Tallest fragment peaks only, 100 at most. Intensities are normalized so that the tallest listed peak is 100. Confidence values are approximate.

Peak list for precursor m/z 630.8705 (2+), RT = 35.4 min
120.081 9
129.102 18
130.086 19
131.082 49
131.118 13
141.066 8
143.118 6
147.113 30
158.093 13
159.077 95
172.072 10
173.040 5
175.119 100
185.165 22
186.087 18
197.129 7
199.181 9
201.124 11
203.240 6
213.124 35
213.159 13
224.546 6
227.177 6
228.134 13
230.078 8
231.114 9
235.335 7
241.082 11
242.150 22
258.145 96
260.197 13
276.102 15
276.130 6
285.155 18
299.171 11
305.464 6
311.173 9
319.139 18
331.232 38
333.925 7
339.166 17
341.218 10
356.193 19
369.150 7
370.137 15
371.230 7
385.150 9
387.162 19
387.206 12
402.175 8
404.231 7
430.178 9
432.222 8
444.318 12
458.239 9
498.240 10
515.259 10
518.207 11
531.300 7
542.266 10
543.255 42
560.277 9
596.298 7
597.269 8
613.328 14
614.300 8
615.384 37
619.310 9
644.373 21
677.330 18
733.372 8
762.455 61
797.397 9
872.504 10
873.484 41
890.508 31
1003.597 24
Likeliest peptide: SAVLQFGNIALK [confident]
PTMs: none
Calculated monoisotopic mass: 1259.7238 Da
Intensity explained: 54%
Bond coverage: 9 of 11
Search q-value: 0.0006
Source protein: Myosin-14 (MYH14, Q7Z406)
Taxon: Homo sapiens
Neutral mass: 1259.726 Da
Cleavage: one end was not made by the enzyme
Assigned peaks: Imm-F = 120.081 | y1-H2O = 129.102 | y1-NH3 = 130.086 | a2 = 131.082 | b2-H2O = 141.066 | y1 = 147.113 | b2 = 159.077 | internal GN = 172.072 | internal VL-CO = 185.165 | internal VL = 213.159 | internal NI = 228.134 | internal LQ = 242.150 | b3 = 258.145 | y2 = 260.197 | internal GNI = 285.155 | internal NIA = 299.171 | internal FGN = 319.139 | y3 = 331.232 | internal VLQ = 341.218 | internal GNIA = 356.193 | b4 = 371.230 | internal FGNI = 432.222 | y4 = 444.318 | y6 = 615.384 | y7 = 762.455 | y8-NH3 = 873.484 | y8 = 890.508 | y9 = 1003.597

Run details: Species: Homo sapiens. Enzymatic digestion was performed using trypsin. Mass spectrometer Q Exactive Plus, fragmentation HCD.